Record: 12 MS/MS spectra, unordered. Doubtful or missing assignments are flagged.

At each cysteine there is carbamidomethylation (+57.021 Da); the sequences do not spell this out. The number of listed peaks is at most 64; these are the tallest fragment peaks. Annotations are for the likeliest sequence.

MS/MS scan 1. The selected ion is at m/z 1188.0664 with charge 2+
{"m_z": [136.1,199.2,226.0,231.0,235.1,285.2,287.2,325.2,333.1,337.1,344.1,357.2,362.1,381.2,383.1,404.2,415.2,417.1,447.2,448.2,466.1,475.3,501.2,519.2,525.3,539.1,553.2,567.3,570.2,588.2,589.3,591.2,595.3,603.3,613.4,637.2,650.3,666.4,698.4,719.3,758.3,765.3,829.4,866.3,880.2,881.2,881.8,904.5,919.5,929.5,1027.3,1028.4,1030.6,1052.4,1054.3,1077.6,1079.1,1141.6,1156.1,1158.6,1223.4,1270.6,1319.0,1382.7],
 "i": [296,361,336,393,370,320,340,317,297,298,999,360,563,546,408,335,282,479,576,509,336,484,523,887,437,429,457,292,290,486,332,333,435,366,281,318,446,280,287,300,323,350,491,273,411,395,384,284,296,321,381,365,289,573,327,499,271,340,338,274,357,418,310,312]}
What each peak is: y3 +YAK at 381.2; y5 +TL at 595.3; y6 +A at 666.4; y10 at 1141.6; y12 +LQ at 1382.7; b2 +DD at 231.0; b5 +CGA at 519.2; b8 +PTY at 880.2; b5-H2O at 501.2; immonium Y at 136.1
Interpretation: DDCGAPTYLLQLSQM[Oxidation]ATLYAK
Assignment confidence: 99%
Formula: C103H163N25O35S2
Mass error: -0.1 ppm
Bonds covered: 8 of 20
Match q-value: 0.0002
Order taken from the database: C3-A5, P6-Y8, L10-Q11, L12-M15, T17-L18, Y19-K21

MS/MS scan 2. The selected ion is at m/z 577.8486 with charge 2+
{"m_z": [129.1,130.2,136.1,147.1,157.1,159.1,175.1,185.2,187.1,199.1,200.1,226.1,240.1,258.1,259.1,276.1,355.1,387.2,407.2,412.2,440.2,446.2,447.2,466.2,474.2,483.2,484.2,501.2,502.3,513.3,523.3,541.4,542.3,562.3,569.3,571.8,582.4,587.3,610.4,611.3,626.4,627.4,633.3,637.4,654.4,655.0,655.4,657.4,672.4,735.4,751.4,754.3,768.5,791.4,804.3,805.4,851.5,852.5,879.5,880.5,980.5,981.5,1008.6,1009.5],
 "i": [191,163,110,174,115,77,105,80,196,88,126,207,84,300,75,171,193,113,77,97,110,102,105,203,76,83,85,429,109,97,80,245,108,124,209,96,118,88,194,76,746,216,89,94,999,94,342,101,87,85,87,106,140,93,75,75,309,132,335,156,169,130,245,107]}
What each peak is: y1 +K at 147.1; y2 +E at 276.1; y4 +PQ at 501.2; b4 at 440.2; b5 +T at 541.4; b6 +L at 654.4; b7 +P at 751.4; b8 +Q at 879.5; b9 +E at 1008.6; y2-H2O at 258.1; y3-NH3 at 387.2; y4-H2O at 483.2; y4-NH3 at 484.2; b5-H2O at 523.3; b6-NH3 at 637.4; a4 at 412.2; a5 at 513.3; a6 at 626.4; a8 at 851.5; a1 or y1-H2O at 129.1; y4 M+1 at 502.3; b5 M+1 at 542.3; b8 M+1 at 880.5; b9 M+1 at 1009.5
Interpretation: RLGITLPQEK
Assignment confidence: 99%
Formula: C51H91N15O15
Mass error: +0.6 ppm
Bonds covered: 6 of 9
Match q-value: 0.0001
Order taken from the database: R1-I4

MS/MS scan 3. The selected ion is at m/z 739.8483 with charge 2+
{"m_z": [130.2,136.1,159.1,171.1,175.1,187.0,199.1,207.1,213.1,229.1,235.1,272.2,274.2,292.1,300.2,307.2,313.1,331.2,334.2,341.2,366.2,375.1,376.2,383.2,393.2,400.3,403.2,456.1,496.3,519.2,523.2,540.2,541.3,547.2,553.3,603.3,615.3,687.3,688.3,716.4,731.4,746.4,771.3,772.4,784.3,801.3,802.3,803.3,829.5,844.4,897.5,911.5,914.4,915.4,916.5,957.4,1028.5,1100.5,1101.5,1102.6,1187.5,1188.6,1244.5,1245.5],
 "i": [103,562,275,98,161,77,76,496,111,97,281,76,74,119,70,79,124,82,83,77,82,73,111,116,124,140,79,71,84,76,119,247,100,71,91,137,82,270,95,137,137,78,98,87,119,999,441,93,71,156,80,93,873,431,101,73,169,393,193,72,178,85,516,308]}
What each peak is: y1 +R at 175.1; y3 +SM at 393.2; y4 +F at 540.2; y5 +F at 687.3; y6 +N at 801.3; y7 +L at 914.4; y8 +W at 1100.5; y9 +S at 1187.5; y10 +G at 1244.5; b2 +AY at 235.1; b3 +G at 292.1; y3-H2O at 375.1; y3-NH3 at 376.2; y4-NH3 at 523.2; y6-NH3 at 784.3; y7-NH3 at 897.5; b3-H2O at 274.2; b5-H2O at 547.2; a2 at 207.1; immonium Y at 136.1; immonium W at 159.1; y4 M+1 at 541.3; y5 M+1 at 688.3; y6 M+1 at 802.3; y7 M+1 at 915.4; y8 M+1 at 1101.5; y9 M+1 at 1188.6; y10 M+1 at 1245.5
Interpretation: AYGSWLNFFSMR
Assignment confidence: 99%
Formula: C70H95N17O17S
Mass error: +0.5 ppm
Bonds covered: 9 of 11
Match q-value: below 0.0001
Order taken from the database: A1-Y2, S10-M11

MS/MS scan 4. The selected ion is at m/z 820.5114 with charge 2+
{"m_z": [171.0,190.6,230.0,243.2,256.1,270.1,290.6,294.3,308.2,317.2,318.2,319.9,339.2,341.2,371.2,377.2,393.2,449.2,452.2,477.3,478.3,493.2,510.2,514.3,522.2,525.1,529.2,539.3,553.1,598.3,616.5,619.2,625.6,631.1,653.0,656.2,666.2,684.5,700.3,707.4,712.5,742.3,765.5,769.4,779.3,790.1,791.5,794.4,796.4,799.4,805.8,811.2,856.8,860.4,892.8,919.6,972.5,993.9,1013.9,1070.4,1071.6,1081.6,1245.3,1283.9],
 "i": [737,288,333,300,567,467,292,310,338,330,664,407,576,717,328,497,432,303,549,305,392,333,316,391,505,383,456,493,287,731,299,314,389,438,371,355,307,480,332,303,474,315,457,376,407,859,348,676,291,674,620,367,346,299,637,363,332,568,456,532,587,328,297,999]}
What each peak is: y6 at 616.5; y9 +GWL at 972.5; y10 +V at 1071.6; b2 +AV at 171.0; a3 at 256.1; prec-H2O 2+ at 811.2
Interpretation: AVILATVGWLVATVVK
Assignment confidence: 90%
Formula: C79H134N18O19
Mass error: +0.6 ppm
Bonds covered: 4 of 15
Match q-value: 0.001
Order taken from the database: A1-V2, I3-T6, G8-L10, V11-K16

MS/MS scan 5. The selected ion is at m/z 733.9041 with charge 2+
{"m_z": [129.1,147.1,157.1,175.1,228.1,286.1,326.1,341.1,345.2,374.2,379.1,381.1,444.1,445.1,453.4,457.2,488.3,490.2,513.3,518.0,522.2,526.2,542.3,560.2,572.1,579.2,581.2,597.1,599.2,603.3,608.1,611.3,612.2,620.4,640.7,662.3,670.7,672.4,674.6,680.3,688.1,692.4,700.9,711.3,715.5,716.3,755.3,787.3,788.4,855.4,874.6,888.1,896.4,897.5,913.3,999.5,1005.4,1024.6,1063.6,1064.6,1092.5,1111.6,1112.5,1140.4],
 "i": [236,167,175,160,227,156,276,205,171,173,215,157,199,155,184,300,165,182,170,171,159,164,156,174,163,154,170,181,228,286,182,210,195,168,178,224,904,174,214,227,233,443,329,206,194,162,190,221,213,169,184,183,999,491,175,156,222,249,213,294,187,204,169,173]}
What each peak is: y1 +K at 147.1; y7 at 896.4; y8 +K at 1024.6; y9 +S at 1111.6; y10 2+ +Q at 620.4; b2 +LN at 228.1; y1-H2O at 129.1; y7 M+1 at 897.5; y9 M+1 at 1112.5
Interpretation: LNQSKPLYQTFK
Assignment confidence: 90%
Formula: C68H107N17O19
Mass error: +0.5 ppm
Bonds covered: 5 of 11
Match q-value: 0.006
Order taken from the database: L1-N2, P6-F11

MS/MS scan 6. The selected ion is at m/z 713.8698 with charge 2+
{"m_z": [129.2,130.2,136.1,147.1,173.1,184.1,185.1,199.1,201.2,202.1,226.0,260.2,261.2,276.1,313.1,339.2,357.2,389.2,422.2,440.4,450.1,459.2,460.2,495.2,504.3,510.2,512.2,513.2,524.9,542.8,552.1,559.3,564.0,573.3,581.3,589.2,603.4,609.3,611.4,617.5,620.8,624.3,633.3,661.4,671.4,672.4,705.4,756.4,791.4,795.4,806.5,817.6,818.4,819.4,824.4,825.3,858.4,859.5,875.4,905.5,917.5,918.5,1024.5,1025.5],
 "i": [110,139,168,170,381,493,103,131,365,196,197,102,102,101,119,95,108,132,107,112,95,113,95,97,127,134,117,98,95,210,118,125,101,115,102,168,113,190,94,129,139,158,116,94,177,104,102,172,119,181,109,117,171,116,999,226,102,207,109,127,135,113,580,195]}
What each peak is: y1 +K at 147.1; y2 +L at 260.2; y3 +E at 389.2; y6 +PNA at 671.4; y7 +F at 818.4; y8 +V at 917.5; y8 2+ at 459.2; b5 at 510.2; b6 +V at 609.3; b7 +F at 756.4; a2 at 201.2; a6 at 581.3; y7 M+1 at 819.4
Interpretation: DIGSHVFPNAELK
Assignment confidence: 99%
Formula: C64H99N17O20
Mass error: -0.1 ppm
Bonds covered: 6 of 12
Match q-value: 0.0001
Order taken from the database: D1-H5, P8-A10

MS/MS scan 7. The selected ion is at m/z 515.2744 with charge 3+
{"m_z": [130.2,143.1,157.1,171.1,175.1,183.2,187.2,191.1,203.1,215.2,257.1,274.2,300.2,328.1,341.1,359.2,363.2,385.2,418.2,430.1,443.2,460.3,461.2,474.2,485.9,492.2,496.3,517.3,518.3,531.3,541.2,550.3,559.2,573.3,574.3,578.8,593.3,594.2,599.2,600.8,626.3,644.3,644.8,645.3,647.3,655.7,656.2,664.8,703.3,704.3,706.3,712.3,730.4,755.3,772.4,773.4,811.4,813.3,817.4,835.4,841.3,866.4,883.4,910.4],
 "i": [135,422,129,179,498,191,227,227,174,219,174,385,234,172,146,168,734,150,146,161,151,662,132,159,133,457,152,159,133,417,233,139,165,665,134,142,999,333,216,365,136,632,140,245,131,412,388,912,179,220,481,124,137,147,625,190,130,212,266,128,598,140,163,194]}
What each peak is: y1 +R at 175.1; y2 +V at 274.2; y4 +GE at 460.3; y5 +L at 573.3; b2 +IT at 215.2; b5 +DSN at 531.3; y1-H2O at 157.1; y2-NH3 at 257.1; y3-H2O at 385.2; y4-NH3 at 443.2; a2 at 187.2; b6-H2O or y6-H2O at 626.3; y6 or b6 at 644.3; b7 or y7 at 772.4; y4 M+1 at 461.2; y5 M+1 at 574.3
Interpretation: ITDSNIQQALGEVR
Assignment confidence: 99%
Formula: C64H110N20O24
Mass error: +0.8 ppm
Bonds covered: 6 of 13
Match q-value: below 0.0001
Order taken from the database: I1-T2, D3-N5, I6-A9, G11-E12

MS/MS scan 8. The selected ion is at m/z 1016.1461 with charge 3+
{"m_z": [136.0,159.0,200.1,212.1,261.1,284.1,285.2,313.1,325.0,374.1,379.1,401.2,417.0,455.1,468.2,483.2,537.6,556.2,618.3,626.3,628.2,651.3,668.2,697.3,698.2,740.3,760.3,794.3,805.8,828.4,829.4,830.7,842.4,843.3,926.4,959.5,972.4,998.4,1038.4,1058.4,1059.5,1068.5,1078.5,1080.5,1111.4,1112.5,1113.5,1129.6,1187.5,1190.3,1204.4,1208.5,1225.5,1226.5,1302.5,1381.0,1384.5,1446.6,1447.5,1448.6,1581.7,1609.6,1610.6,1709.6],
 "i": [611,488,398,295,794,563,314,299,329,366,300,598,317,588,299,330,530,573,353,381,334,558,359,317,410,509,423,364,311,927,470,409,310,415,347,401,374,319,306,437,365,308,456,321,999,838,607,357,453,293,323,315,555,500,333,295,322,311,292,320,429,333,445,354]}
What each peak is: y2 +HK at 284.1; y6 at 697.3; y7 +M at 828.4; y9 +PW at 1111.4; y9 2+ at 556.2; y10 +N at 1225.5; b2 +FL at 261.1; b3 +L at 374.1; b12 at 1446.6; b13 +Y at 1609.6; b13 2+ at 805.8; immonium Y at 136.0; immonium W at 159.0; y7 M+1 at 829.4; y9 M+1 at 1112.5; y10 M+1 at 1226.5; b12 M+1 at 1447.5
Interpretation: FLLCAPDHYDVDYVINPWMEGNIHK
Assignment confidence: 90%
Formula: C140H200N34O39S2
Mass error: +0.4 ppm
Bonds covered: 9 of 24
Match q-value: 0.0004
Order taken from the database: F1-L2, C4-D12, V14-I15, P17-W18, E20-I23, H24-K25

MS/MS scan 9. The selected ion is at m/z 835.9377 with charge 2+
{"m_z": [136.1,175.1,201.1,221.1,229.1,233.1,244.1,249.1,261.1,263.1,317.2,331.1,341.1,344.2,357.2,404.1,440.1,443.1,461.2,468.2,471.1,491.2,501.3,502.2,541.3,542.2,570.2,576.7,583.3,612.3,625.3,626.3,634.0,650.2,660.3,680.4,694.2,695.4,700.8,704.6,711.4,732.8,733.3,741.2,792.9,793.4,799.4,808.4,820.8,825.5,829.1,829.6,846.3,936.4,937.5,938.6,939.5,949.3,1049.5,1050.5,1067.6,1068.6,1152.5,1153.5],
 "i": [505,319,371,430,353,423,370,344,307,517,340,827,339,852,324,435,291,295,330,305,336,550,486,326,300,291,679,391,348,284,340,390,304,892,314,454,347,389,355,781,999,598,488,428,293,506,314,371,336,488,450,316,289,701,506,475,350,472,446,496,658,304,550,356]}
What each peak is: y2 +PK at 244.1; y3 +S at 331.1; y5 +GI at 501.3; y7 +PL at 711.4; y8 +N at 825.5; y9 +I at 938.6; y10 +E at 1067.6; b2 +DL at 229.1; b3 +D at 344.2; b4 +M[Oxidation] at 491.2; b6 +IE at 733.3; b7 +I at 846.3; a2 at 201.1; y9 M+1 at 939.5; y10 M+1 at 1068.6
Interpretation: DLDM[Oxidation]IEINPLGISPK
Assignment confidence: 99%
Formula: C73H123N17O25S
Mass error: +0.7 ppm
Bonds covered: 10 of 14
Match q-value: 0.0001
Order taken from the database: D1-L2, P9-L10, G11-I12, P14-K15

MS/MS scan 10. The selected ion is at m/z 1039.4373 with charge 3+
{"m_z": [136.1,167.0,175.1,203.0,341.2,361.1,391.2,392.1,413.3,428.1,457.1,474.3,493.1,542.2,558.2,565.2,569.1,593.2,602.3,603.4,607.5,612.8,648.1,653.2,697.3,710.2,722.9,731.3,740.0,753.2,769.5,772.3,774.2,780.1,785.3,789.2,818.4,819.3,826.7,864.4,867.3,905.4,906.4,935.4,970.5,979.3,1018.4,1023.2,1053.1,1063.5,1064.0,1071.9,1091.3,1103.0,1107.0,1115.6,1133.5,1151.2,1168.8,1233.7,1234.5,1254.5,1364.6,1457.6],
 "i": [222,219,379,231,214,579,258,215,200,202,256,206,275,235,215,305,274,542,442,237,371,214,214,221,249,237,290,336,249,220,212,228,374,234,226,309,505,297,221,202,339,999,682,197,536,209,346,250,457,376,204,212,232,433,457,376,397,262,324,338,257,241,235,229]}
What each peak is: y1 +R at 175.1; y3 +GE at 361.1; y4 +I at 474.3; y5 +Q at 602.3; y6 +E at 731.3; y7 +S at 818.4; y8 +S at 905.4; y9 +L at 1018.4; y11 +TN at 1233.7; y24 2+ at 1457.6; b2 +DS at 203.0; b5 +DQF at 593.2; b4-H2O at 428.1; a5 at 565.2; immonium Y at 136.1; y7 M+1 at 819.3; y8 M+1 at 906.4; y11 M+1 at 1234.5
Interpretation: DSDQFVFM[Oxidation]DMETYEETNLSSEQIGER
Assignment confidence: 50%
Next best: DSDQFVFMDM[Oxidation]ETYEETNLSSEQIGER (35%)

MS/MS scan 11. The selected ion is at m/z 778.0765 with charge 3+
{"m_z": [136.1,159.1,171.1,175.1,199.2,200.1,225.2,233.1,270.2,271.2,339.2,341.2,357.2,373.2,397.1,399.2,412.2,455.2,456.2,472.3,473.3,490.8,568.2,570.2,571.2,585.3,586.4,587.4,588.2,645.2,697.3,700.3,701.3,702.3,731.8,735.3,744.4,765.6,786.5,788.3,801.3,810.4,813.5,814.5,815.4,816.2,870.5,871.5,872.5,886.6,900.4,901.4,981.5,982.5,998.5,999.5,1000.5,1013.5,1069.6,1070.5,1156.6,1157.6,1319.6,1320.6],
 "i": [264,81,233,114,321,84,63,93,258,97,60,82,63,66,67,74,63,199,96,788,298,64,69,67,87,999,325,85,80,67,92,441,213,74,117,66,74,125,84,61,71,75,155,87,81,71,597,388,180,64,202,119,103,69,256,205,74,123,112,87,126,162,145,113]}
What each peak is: y1 +R at 175.1; y4 +PSI at 472.3; y5 +I at 585.3; y6 +D at 700.3; y7 +L at 813.5; y8 +G at 870.5; y9 +Q at 998.5; y10 +A at 1069.6; y11 +S at 1156.6; y12 +Y at 1319.6; b2 +VV at 199.2; b3 +A at 270.2; b6 +VSD at 571.2; b8 +SQ at 786.5; b10 +GG at 900.4; b11 +I at 1013.5; b15 2+ at 731.8; y3-H2O at 357.2; y4-NH3 at 455.2; y9-NH3 at 981.5; a2 at 171.1; a4 at 341.2; immonium Y at 136.1; y4 M+1 at 473.3; y5 M+1 at 586.4; y6 M+1 at 701.3; y7 M+1 at 814.5; y8 M+1 at 871.5; b10 M+1 at 901.4; y9 M+1 at 999.5; y10 M+1 at 1070.5; y12 M+1 at 1320.6
Interpretation: VVAVSDSQGGIYSAQGLDIPSIR
Assignment confidence: 99%
Formula: C101H166N28O35
Mass error: +0.3 ppm
Bonds covered: 15 of 22
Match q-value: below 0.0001
Order taken from the database: V4-D6, S7-Q8, P20-I22

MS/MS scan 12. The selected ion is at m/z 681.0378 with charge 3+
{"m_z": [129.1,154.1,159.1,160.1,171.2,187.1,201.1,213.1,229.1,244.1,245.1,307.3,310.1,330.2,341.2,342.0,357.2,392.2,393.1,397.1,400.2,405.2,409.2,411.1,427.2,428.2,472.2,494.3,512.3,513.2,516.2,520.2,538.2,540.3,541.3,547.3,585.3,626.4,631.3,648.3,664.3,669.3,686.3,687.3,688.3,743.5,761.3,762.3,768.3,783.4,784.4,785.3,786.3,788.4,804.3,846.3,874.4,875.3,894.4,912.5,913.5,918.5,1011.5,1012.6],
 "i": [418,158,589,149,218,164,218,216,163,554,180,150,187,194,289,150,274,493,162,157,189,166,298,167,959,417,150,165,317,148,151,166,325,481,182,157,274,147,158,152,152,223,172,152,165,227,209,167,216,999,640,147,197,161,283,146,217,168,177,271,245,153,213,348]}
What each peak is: y2 +PK at 244.1; y3 +I at 357.2; y4 +D at 472.2; y5 +L at 585.3; y6 +T at 686.3; y7 +P at 783.4; y7 2+ at 392.2; y8 +E at 912.5; y9 +V at 1011.5; b4 at 400.2; b5 +F at 547.3; b7 +QE at 804.3; b9 2+ +LL at 516.2; y8-H2O at 894.4; a2 or y1-H2O at 129.1; y6-NH3 or b12-H2O 2+ at 669.3; immonium W at 159.1; y7 M+1 at 784.4
Interpretation: GVWGFQELLVEPTLDIPK
Assignment confidence: 99%
Formula: C97H149N21O27
Mass error: -0.8 ppm
Bonds covered: 11 of 17
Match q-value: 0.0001
Order taken from the database: G1-G4, Q6-E7, P17-K18

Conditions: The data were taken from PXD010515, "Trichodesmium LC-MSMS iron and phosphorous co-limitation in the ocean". In terms of species, the sample is from Trichodesmium erythraeum IMS101. Sample conditions: strain: IMS101. Proteolysis was carried out with trypsin. Measurements were performed with Orbitrap Fusion as the instrument. Fragment m/z values are accurate only to about 0.5.